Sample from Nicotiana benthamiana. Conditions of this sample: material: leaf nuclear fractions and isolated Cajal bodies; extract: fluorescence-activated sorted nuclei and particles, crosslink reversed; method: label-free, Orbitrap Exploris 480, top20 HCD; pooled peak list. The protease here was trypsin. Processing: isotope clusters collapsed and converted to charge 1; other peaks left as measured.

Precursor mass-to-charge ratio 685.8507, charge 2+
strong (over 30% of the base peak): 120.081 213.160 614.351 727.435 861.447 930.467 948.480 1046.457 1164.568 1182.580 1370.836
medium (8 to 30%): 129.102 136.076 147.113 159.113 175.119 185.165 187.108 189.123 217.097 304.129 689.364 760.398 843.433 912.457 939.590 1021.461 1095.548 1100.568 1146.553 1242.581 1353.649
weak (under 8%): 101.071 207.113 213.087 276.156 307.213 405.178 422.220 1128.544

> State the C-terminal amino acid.
The residue is alanine (A).

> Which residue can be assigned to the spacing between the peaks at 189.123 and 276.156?
The separation is 87.033, consistent with serine (S) at residue mass 87.032.

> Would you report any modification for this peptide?
None.

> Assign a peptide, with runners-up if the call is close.
1. KFVENAATSFSVA 98%

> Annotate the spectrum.
imm(F) 120.081, int SV-CO 159.113, int SV 187.108, y2+ 189.123, y3+ 276.156, b8-H2O++ 422.220, b6+ 689.364, b7+ 760.398, b8-H2O+ 843.433, b8+ 861.447, b9-H2O+ 930.467, b9+ 948.480, b10+ 1095.548, b11-H2O+ 1164.568, b11+ 1182.580

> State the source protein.
Oxygen-evolving enhancer protein 2-1, chloroplastic (PSBP1, Q7DM39, Nicotiana tabacum), residues 256 to 268 (shared; other genes: 5).

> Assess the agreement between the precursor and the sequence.
m/z calculated: 685.8512. Resulting error: -0.7 ppm.